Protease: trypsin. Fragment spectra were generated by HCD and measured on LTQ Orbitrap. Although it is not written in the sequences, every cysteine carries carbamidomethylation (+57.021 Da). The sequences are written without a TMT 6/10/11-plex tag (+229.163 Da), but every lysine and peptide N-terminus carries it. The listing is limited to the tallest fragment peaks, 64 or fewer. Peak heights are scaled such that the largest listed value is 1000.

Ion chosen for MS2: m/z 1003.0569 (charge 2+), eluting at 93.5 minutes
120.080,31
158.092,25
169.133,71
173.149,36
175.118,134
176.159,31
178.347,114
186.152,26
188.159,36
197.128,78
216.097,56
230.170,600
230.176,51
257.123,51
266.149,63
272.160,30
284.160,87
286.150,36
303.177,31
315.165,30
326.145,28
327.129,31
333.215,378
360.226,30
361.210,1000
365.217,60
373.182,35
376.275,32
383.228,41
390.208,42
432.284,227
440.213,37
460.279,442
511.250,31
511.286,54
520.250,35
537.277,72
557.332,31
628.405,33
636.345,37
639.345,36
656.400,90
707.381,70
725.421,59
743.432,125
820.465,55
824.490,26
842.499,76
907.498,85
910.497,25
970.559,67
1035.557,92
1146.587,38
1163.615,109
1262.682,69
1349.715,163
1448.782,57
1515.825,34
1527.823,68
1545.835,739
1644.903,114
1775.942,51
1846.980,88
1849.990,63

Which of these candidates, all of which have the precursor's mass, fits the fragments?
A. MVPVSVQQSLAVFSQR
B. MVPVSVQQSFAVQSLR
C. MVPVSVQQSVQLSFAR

Answer A: MVPVSVQQSLAVFSQR. b and y ions matched to peaks: 22 for A, 17 for B and 17 for C.

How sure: 0.99
Explained peaks:
* 175.12 = y(1)
* 303.18 = y(2)
* 390.21 = y(3)
* 537.28 = y(4)
* 636.35 = y(5)
* 707.38 = y(6)
* 820.47 = y(7)
* 907.50 = y(8)
* 1035.56 = y(9)
* 1163.62 = y(10)
* 1262.68 = y(11)
* 1349.72 = y(12)
* 1448.78 = y(13)
* 1545.84 = y(14)
* 1644.90 = y(15)
* 361.21 = b(1)
* 460.28 = b(2)
* 557.33 = b(3)
* 656.40 = b(4)
* 743.43 = b(5)
* 842.50 = b(6)
* 970.56 = b(7)
* 158.09 = y(1)-NH3
* 286.15 = y(2)-NH3
* 373.18 = y(3)-NH3
* 520.25 = y(4)-NH3
* 1146.59 = y(10)-NH3
* 1527.82 = y(14)-H2O
* 725.42 = b(5)-H2O
* 824.49 = b(6)-H2O
* 333.22 = a(1)
* 432.28 = a(2)
* 628.41 = a(4)
* 169.13 = internal VP-CO
* 197.13 = internal VP
* 216.10 = internal QS
* 257.12 = internal QQ
* 266.15 = internal PVS-H2O
* 272.16 = internal SLA
* 284.16 = internal PVS
* 315.17 = internal SVQ
* 383.23 = internal VPVS
* 511.29 = internal PVSVQ
* 639.35 = internal PVSVQQ
* 120.08 = F immonium
* 230.17 = whole tag